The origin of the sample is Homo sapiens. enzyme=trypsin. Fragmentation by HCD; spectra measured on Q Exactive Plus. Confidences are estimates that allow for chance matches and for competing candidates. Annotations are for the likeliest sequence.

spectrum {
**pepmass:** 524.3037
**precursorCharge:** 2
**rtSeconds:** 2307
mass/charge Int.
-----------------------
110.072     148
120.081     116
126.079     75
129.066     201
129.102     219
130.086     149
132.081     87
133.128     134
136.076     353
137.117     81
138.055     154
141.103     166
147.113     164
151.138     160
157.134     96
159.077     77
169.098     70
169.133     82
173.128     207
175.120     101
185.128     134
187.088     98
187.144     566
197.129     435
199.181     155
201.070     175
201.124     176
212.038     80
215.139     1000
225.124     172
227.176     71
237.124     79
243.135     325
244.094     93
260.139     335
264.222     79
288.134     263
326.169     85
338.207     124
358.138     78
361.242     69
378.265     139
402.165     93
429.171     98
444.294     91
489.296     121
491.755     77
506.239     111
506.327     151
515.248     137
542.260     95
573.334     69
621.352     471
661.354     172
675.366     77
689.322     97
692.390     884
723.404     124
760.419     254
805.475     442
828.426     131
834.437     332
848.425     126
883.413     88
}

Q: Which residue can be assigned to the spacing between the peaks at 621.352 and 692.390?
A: The spacing comes out at 71.038. That corresponds to alanine (A), residue mass 71.037.

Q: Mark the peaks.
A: 133.128 (y1-H2O), 151.138 (y1), 215.139 (a2), 225.124 (b2-H2O), 243.135 (b2), 264.222 (y2), 338.207 (b3-H2O), 358.138 (DQN internal), 361.242 (y3-NH3), 378.265 (y3), 429.171 (ADQN internal), 489.296 (y4-NH3), 506.327 (y4), 621.352 (y5), 675.366 (y6-NH3), 692.390 (y6), 805.475 (y7)

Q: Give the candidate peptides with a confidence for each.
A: {"ELLADQNLK[+4.0251]": "99%"}

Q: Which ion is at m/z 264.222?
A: You are looking at y2 at m/z 264.222, which corresponds to the last 2 residues (LK), charge 1+.

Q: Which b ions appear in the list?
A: b2.